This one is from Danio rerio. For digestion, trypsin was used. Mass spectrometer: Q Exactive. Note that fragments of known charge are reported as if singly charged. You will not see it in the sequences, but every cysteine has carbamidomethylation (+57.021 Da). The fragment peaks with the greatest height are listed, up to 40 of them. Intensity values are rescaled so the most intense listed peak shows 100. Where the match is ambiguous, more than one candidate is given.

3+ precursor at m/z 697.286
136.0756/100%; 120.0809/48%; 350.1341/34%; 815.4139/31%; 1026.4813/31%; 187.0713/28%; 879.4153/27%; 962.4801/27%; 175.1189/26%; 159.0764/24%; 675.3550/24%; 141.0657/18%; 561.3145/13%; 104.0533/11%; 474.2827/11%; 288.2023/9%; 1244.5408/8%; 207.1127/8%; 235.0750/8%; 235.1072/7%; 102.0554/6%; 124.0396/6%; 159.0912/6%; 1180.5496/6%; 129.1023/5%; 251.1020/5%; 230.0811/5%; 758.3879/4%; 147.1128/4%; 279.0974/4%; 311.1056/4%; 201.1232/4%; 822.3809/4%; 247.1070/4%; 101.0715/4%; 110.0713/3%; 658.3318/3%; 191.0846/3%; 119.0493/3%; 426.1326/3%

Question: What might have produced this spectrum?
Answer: GEYADYM[+15.9949]SMFGM[+15.9949]NSWIR, very likely, 85%; GEYADYMSM[+15.9949]FGM[+15.9949]NSWIR, long shot, 10%
The site of the modification is ambiguous.

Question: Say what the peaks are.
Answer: 175.1189 -> y1 +R | 288.2023 -> y2 +I | 474.2827 -> y3 +W | 561.3145 -> y4 +S | 675.3550 -> y5 +N | 879.4153 -> y7 +GM[+15.9949] | 1026.4813 -> y8 +F | 187.0713 -> b2 +GE | 350.1341 -> b3 +Y | 658.3318 -> y5-NH3 | 758.3879 -> y6-CH4SO | 815.4139 -> y7-CH4SO | 962.4801 -> y8-CH4SO | 1180.5496 -> y10-CH4SO | 159.0764 -> a2 | 207.1127 -> internal-YA-CO | 235.0750 -> internal-M[+15.9949]S | 235.1072 -> internal-YA | 251.1020 -> internal-DY-CO | 279.0974 -> internal-DY | 311.1056 -> internal-YM[+15.9949] | 426.1326 -> internal-DYM[+15.9949] | 102.0554 -> E immonium | 104.0533 -> M immonium | 120.0809 -> F immonium | 136.0756 -> Y immonium | 159.0912 -> W immonium

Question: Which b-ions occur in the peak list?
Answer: b2 and b3.